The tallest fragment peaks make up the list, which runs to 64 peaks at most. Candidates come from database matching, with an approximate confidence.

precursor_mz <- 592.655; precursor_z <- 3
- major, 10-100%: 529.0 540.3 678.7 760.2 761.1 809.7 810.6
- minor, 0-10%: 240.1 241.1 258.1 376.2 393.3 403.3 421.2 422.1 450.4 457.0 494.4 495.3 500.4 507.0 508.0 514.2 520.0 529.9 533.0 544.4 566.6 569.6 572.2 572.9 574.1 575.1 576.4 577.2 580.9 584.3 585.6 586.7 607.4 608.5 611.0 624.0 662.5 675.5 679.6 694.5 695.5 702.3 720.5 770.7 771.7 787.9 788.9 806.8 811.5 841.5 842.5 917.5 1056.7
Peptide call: GTVYWIGSAFSIPHLK
Confidence: very strong
Matched intensity: 64%
Bond coverage: 8 of 15
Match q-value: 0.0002
From protein: Hydroxyproline-rich cell wall protein (CHLRE_16g693601v5, A0A2K3CSD6)
Organism: Chlamydomonas reinhardtii
Measured neutral mass: 1774.943 Da
Residues whose order the peaks leave open: G1-T2, W5-I6, S8-A9, S11-I12, P13-K16
Labelled peaks:
- b3-H2O, 240.1
- b4, 421.2
- y4, 494.4
- y4 M+1, 495.3
- y9²⁺, 500.4
- y10-H2O²⁺, 520.0
- y10²⁺, 529.0
- y14³⁺, 540.3
- y12²⁺, 678.7
- y6, 694.5
- y6 M+1, 695.5
- b6, 720.5
- y13²⁺, 760.2
- y14²⁺, 809.7
- y7, 841.5
- y7 M+1, 842.5

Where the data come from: The sample comes from Chlamydomonas reinhardtii. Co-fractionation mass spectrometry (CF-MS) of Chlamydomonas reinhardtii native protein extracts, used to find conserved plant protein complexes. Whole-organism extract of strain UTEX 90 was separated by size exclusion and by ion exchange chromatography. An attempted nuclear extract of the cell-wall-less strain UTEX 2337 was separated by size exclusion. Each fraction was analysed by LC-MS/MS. Sample details: run type: fraction series; strain: UTEX 2337 (cell wall-less); material: whole cells; extract: nuclear extract (CelLytic PN kit); method: size exclusion fractionation (BioSep-SEC-s4000), Orbitrap Fusion; fraction: 27. Enzymatic digestion was performed using trypsin. Low-resolution MS/MS; allow 0.5 m/z on fragment masses.